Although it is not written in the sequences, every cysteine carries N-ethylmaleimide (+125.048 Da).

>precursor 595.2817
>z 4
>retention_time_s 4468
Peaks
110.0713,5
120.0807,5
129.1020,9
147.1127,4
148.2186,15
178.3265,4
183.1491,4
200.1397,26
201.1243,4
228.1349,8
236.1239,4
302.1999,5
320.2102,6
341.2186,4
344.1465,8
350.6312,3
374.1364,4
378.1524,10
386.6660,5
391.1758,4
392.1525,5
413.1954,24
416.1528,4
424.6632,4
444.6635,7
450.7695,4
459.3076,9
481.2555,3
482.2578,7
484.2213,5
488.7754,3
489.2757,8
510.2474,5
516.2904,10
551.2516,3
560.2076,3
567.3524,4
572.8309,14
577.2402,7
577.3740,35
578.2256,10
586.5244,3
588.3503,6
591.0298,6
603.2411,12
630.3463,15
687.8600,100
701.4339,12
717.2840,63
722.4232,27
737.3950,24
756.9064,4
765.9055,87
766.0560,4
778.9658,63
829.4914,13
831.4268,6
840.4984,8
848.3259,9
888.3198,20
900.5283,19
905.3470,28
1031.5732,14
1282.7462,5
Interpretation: SRDEDNMGVDDLMAQLEGVRK - near certain
PTMs: none
Calculated mass: 2377.1002 Da
Mass error: -1.1 ppm
Bonds covered: 14 of 20
Labelled peaks:
147.1127 → y1
459.3076 → y4
588.3503 → y5
701.4339 → y6
829.4914 → y7
900.5283 → y8
450.7695 → y8(2+)
1031.5732 → y9
516.2904 → y9(2+)
572.8309 → y10(2+)
630.3463 → y11(2+)
687.8600 → y12(2+)
737.3950 → y13(2+)
765.9055 → y14(2+)
831.4268 → y15(2+)
603.2411 → b5
717.2840 → b6
848.3259 → b7
424.6632 → b7(2+)
905.3470 → b8
129.1020 → y1-H2O
756.9064 → y14-H2O(2+)
350.6312 → b6-NH3(2+)
416.1528 → b7-NH3(2+)
888.3198 → b8-NH3
444.6635 → b8-NH3(2+)
591.0298 → precursor-NH3(4+)
344.1465 → int(DDL)

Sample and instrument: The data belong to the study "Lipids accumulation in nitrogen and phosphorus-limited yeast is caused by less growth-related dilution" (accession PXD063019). Species in the dataset: Yarrowia lipolytica and Rhodotorula toruloides. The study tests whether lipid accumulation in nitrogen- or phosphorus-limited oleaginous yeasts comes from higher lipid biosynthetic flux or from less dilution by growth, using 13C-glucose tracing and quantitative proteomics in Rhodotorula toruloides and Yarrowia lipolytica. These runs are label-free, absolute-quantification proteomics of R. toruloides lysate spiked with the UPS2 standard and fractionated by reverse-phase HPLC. Experimental condition: strain: IFO0880; material: cells; method: label-free data-dependent acquisition, Orbitrap Fusion Lumos. Enzymatic digestion was performed using trypsin. Spectra were acquired by HCD fragmentation.